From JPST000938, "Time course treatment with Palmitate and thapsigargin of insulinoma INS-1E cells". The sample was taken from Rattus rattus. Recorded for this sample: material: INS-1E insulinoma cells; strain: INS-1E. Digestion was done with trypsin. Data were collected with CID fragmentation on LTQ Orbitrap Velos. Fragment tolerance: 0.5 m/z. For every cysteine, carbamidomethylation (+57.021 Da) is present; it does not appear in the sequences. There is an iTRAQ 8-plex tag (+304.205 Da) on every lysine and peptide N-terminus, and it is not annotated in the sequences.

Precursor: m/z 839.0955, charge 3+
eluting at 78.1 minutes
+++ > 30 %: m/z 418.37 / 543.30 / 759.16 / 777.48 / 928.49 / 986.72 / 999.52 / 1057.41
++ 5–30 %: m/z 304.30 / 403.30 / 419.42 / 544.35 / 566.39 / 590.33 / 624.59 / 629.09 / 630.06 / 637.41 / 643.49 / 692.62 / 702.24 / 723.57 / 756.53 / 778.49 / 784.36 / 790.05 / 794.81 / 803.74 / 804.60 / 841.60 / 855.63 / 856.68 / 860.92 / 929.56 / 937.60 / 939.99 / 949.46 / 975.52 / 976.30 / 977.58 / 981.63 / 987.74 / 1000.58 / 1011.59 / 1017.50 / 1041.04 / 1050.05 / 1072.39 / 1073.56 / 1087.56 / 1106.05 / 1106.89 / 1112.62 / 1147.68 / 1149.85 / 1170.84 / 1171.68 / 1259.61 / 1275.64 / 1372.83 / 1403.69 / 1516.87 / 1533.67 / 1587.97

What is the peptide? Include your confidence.
1. LPQLVDM[+15.9949]SAQIASGM[+15.9949]AYVER 0.99

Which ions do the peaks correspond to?
* 304.30 = y2
* 403.30 = y3
* 566.39 = y4
* 637.41 = y5
* 784.36 = y6
* 841.60 = y7
* 928.49 = y8
* 999.52 = y9
* 1112.62 = y10
* 418.37 = b1
* 643.49 = b3
* 756.53 = b4
* 855.63 = b5
* 1275.64 = b9
* 1403.69 = b10
* 702.24 = b10++
* 1516.87 = b11
* 759.16 = b11++
* 1587.97 = b12
* 794.81 = b12++
* 939.99 = b15++
* 975.52 = b16++
* 1057.41 = b17++
* 1106.89 = b18++
* 419.42 = b1 iso1
* 856.68 = b5 iso1
* 929.56 = y8 iso1
* 1000.58 = y9 iso1

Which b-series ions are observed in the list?
b1, b3, b4, b5, b9, b10, b11, b12, b15, b16, b17 and b18.

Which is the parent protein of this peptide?
Proto-oncogene tyrosine-protein kinase Src (Src, Q9WUD9, Rattus norvegicus), residues 363 to 382.

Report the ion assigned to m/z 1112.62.
The peak at m/z 1112.62 is assigned to y10, which represents the last 10 residues (IASGMAYVER), charge 1+.

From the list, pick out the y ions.
y2, y3, y4, y5, y6, y7, y8, y9 and y10.